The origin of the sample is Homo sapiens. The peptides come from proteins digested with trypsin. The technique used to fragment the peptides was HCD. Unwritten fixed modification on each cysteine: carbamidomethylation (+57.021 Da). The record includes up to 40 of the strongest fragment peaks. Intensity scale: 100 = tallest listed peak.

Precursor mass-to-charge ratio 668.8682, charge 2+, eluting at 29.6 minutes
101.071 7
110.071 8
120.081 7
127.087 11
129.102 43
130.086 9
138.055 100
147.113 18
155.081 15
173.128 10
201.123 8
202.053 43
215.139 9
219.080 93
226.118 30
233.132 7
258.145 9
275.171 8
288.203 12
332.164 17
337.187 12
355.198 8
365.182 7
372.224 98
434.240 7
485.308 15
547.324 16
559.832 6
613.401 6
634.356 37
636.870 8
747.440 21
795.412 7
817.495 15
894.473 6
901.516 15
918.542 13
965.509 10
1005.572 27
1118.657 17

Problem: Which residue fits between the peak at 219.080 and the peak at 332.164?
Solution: Between the peaks lies a gap of 113.084, matching leucine or isoleucine (L/I), for which the residue mass is 113.084.

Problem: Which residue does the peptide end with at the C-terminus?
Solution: Lysine (K)

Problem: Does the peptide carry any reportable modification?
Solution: Yes. Mods: oxidation on M2.

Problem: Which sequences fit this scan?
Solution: AM[Oxidation]LSTGFKIPQK (prob. 99%)

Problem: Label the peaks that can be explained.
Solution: 147.11 y1; 275.17 y2; 372.22 y3; 485.31 y4; 613.40 y5; 817.50 y7; 918.54 y8; 1005.57 y9; 1118.66 y10; 559.83 y10++; 219.08 b2; 332.16 b3; 965.51 b9; 129.10 y1-H2O; 130.09 y1-NH3; 258.15 y2-NH3; 355.20 y3-NH3; 901.52 y8-NH3; 155.08 b2-CH4SO; 636.87 p-CH4SO++; 173.13 int. LS-CO; 201.12 int. LS; 226.12 int. PQ; 434.24 int. TGFK; 101.07 imm. Q; 120.08 imm. F

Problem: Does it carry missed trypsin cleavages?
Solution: 1, located after K8.

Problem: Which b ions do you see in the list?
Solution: b2, b3 and b9.

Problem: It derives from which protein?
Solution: Carbamoyl-phosphate synthase [ammonia], mitochondrial (CPS1, P31327), residues 1349 to 1360.

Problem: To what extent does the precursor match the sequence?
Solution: Calculated m/z 668.8683 implies an error of -0.2 ppm.